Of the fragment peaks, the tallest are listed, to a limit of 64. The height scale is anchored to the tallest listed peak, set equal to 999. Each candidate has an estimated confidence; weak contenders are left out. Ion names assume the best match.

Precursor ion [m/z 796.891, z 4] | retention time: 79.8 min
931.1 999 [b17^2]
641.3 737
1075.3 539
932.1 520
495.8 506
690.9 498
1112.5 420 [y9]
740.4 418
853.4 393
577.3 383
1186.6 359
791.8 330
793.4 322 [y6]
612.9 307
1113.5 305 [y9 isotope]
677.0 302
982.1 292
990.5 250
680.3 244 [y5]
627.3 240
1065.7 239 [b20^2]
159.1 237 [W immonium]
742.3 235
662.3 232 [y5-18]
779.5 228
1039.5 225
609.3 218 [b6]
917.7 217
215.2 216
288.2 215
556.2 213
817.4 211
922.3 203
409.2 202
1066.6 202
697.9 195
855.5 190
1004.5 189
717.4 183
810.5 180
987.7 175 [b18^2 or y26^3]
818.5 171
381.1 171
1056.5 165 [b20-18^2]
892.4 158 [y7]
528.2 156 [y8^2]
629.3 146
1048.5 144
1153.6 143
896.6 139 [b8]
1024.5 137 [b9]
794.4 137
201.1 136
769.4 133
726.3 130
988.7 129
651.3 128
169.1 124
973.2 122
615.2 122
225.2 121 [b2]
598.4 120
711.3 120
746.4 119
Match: HSISLAWTKPMYDGGTDIVGYVLEM[Oxidation]QEK, probability 0.99
Elemental formula: C142H218N34O45S2
Theoretical neutral mass: 3183.5257 Da
Share of listed intensity explained: 27%
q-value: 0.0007
Organism: Homo sapiens
Observed mass: 3183.535 Da
Residues the ladder does not order: H1-S2, I3-A6, W7-T8, P10-D17, I18-V19, E24-K28

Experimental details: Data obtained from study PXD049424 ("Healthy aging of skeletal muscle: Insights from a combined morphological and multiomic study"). Sample source (organism): Homo sapiens. Recorded for this sample: material: skeletal muscle biopsy; clinical group: healthy (no neuromuscular disorder); extract: whole tissue protein lysate, tryptic digest. Proteolysis was carried out with trypsin. The mass spectrometer used was Orbitrap Fusion Lumos, with HCD as the fragmentation method. Expect fragment mass errors of up to 0.5 m/z.